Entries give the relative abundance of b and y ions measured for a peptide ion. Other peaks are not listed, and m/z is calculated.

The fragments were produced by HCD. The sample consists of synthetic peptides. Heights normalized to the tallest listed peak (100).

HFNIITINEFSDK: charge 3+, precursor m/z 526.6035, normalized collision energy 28
[
147.113		4 y1
262.140		3 y2
285.135		8 b2
313.176		4 b5²⁺
349.172		9 y3
363.700		20 b6²⁺
370.167		1 y6²⁺
399.178		18 b3
426.709		2 y7²⁺
477.232		1 y8²⁺
496.240		16 y4
512.262		100 b4
625.283		5 y5
625.346		13 b5
726.393		16 b6
739.326		56 y6
839.477		1 b7
852.410		19 y7
953.457		61 y8
1066.542		1 y9
]

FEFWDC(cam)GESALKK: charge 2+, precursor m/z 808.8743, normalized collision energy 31
[
147.113		6 y1
277.118		100 b2
424.187		20 b3
546.361		20 y5
597.285		26 y10²⁺
670.819		41 y11²⁺
732.425		22 y7
892.456		45 y8
1007.483		58 y9
1193.562		45 y10
1340.630		50 y11
]

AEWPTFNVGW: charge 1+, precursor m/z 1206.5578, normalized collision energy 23
[
262.119		1 y2
361.187		2 y3
387.166		2 b3
475.230		2 y4
484.219		2 b4
585.267		2 b5
622.298		8 y5
732.335		25 b6
820.399		95 y7
846.378		21 b7
945.446		100 b8
1002.468		20 b9
1006.478		44 y8
]

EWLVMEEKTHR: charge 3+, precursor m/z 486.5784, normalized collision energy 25
[
156.593		1 y2²⁺
175.119		3 y1
207.116		1 y3²⁺
271.164		1 y4²⁺
312.178		2 y2
316.129		3 b2
335.685		4 y5²⁺
400.206		9 y6²⁺
413.226		4 y3
429.213		1 b3
465.727		100 y7²⁺
515.261		92 y8²⁺
523.255		1 b8²⁺
528.282		1 b4
541.320		3 y4
571.803		67 y9²⁺
664.843		2 y10²⁺
670.363		3 y5
788.365		1 b6
799.406		4 y6
930.446		3 y7
1029.515		1 y8
]